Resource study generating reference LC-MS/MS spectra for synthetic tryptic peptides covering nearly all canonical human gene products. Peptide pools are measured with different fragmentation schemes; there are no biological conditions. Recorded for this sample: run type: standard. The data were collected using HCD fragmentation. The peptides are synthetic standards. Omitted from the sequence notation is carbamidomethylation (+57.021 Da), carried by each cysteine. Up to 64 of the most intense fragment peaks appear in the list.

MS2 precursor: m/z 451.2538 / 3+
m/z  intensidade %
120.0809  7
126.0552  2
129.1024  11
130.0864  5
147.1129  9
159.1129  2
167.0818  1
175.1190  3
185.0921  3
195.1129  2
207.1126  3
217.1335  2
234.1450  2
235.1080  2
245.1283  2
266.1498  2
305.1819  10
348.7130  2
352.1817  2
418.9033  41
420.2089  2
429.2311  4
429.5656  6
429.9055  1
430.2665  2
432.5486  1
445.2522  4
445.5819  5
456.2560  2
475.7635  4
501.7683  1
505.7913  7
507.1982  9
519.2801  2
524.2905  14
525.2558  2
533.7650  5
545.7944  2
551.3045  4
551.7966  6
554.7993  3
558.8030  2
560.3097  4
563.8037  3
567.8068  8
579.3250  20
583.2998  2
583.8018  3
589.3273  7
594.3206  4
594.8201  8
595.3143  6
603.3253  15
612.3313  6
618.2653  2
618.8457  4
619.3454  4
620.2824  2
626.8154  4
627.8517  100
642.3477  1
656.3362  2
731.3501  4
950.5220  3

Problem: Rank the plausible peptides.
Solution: PPFVVRHVDSAK [very strong]

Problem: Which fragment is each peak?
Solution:
mz,ion
120.0809,Imm-F
129.1024,y1-H2O
130.0864,y1-NH3
147.1129,y1
195.1129,b2
217.1335,internal PF-CO
245.1283,internal PF
305.1819,y3
348.7130,b6 2+
418.9033,y11 3+
420.2089,y4
445.2522,precursor-H2O 3+
445.5819,precursor-NH3 3+
456.2560,y8 2+
505.7913,y9 2+
519.2801,y5
524.2905,b9 2+
558.8030,b10-H2O 2+
567.8068,b10 2+
579.3250,y10 2+
594.3206,b11-H2O 2+
603.3253,b11 2+
618.8457,y11-H2O 2+
619.3454,y11-H2O 2+ isotope
627.8517,y11 2+
656.3362,y6